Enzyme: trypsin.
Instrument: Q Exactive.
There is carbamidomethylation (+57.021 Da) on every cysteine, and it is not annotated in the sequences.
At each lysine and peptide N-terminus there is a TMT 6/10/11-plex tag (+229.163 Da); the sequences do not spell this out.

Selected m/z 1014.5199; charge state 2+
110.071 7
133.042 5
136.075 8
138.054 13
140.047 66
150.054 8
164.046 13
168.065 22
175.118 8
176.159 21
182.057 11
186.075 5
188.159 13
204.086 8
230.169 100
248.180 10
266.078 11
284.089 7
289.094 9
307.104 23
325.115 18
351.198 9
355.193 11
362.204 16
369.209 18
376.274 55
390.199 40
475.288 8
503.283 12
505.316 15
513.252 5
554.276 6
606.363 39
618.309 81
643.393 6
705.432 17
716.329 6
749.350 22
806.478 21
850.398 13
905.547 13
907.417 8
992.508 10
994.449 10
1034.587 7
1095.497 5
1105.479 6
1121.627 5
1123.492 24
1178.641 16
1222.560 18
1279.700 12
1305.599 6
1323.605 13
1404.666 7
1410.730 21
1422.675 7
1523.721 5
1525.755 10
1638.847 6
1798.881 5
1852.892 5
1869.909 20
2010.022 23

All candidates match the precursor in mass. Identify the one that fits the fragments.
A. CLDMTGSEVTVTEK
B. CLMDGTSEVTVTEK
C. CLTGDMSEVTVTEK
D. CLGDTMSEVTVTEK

CLDMTGSEVTVTEK (A). The b and y ions that match come to 25 for A, 21 for B, 19 for C and 19 for D.

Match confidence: 99%
Peak annotations:
230.17 → whole tag
618.31 → b3
376.27 → y1
390.20 → b1
606.36 → y3
1123.49 → b8
749.35 → b4
1410.73 → y11
806.48 → y5
1222.56 → b9
705.43 → y4
1178.64 → y9
362.20 → a1
505.32 → y2
1323.61 → b10
905.55 → y6
850.40 → b5
503.28 → b2
1279.70 → y10
994.45 → b7
1525.76 → y12
907.42 → b6
475.29 → a2
1404.67 → b11-H2O
1422.68 → b11
1034.59 → y7
1305.60 → b10-H2O
1105.48 → b8-H2O
1638.85 → y13
1095.50 → a8
1121.63 → y8
133.04 → Imm-C(cam)
1523.72 → b12